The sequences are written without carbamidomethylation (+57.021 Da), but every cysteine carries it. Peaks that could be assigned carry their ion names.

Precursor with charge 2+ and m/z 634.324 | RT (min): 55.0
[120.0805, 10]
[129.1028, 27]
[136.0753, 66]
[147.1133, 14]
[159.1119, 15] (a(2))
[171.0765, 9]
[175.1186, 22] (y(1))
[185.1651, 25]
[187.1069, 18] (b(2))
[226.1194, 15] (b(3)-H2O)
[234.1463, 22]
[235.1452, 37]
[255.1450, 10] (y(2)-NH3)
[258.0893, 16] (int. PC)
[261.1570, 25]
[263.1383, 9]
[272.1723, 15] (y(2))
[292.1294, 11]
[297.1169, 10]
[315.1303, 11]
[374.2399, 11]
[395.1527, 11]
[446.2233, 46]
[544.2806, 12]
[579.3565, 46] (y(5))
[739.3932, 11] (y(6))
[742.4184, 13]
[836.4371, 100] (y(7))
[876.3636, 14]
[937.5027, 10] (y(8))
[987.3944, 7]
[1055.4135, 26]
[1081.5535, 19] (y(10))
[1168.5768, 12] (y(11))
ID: VSGSTPCPPLPR, probability 99%
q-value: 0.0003 | Protein match: Xin actin-binding repeat containing 1 (Xirp1, A0A8I5YBK9) | Protein positions: 990-1001 | Precursor neutral mass: 1266.633 Da | Residues whose order the peaks leave open: G3-S4, P8-L10

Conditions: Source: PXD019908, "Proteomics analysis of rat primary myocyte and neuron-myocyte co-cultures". The sample under study is from Rattus norvegicus. Experimental condition: material: neonatal cardiomyocyte and sympathetic neuron co-culture cells; treatment: co-culture with sympathetic stellate neurons. Peptides were produced with trypsin as the protease. MS/MS acquired on Q Exactive.